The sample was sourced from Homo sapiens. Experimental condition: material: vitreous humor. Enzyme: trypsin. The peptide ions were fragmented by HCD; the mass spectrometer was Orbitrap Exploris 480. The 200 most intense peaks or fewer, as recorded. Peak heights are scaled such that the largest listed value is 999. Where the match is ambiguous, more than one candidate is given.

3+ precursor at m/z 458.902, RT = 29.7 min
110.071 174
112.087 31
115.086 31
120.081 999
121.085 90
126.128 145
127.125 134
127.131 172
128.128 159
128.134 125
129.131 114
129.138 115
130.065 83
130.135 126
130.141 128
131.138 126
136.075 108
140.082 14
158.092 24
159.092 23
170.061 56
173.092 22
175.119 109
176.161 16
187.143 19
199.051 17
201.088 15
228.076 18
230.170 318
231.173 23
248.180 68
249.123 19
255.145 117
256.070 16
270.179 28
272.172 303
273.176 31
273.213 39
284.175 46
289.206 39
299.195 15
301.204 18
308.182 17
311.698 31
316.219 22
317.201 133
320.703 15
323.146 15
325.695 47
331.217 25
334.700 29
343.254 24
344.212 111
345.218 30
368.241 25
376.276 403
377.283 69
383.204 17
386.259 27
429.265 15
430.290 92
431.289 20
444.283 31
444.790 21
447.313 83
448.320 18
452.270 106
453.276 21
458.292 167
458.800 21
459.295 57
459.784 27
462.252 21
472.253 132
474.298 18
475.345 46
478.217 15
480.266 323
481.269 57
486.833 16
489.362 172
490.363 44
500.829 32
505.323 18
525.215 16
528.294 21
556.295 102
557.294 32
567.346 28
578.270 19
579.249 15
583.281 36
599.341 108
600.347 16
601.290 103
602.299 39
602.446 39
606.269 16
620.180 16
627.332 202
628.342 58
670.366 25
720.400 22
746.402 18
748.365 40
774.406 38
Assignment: [TMT6plex]-SYFFEAEPR
Confidence in the match: 99%
Molecular formula: C62[13C]4H92N13[15N]O18
Monoisotopic mass: 1373.6819 Da
Bond coverage: 7 of 8
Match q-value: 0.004
Species: Homo sapiens
Measured neutral mass: 1373.684 Da
Order not fixed by the main ion series: A6-E7
Annotated peaks:
* 120.08 = Imm-F
* 480.27 = b2
* 230.17 = whole tag
* 272.17 = y2
* 627.33 = b3
* 127.13 = tag reporter
* 128.13 = tag reporter
* 126.13 = tag reporter
* 127.13 = tag reporter
* 317.20 = b1
* 472.25 = y4
* 130.14 = tag reporter
* 130.14 = tag reporter
* 131.14 = tag reporter
* 128.13 = tag reporter
* 255.15 = y2-NH3
* 129.14 = tag reporter
* 129.13 = tag reporter
* 175.12 = y1
* 599.34 = a3
* 136.08 = Imm-Y
* 452.27 = a2
* 601.29 = y5
* 121.09 = Imm-F+i
* 481.27 = b2+i
* 748.37 = y6
* 602.30 = y5+i
* 289.21 = a1
* 774.41 = b4
* 583.28 = y5-H2O
* 273.18 = y2+i
* 112.09 = Imm-R-NH3
* 158.09 = y1-NH3
* 231.17 = whole tag+i
* 173.09 = int EA-CO
* 453.28 = a2+i
* 462.25 = b2-H2O
* 383.20 = y3-H2O
* 600.35 = a3+i
* 201.09 = int EA